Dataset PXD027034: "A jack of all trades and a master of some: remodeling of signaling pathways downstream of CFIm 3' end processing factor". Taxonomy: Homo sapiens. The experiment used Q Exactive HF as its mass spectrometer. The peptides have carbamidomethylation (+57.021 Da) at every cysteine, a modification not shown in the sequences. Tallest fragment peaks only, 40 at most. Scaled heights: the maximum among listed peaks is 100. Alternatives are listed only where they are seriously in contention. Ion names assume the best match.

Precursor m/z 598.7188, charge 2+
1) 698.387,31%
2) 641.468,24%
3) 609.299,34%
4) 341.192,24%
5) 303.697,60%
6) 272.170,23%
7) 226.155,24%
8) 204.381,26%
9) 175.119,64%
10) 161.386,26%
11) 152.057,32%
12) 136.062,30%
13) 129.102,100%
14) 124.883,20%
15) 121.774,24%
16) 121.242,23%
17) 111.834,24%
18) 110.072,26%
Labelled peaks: -
Sequence: unassigned
Neutral mass: 1195.423 Da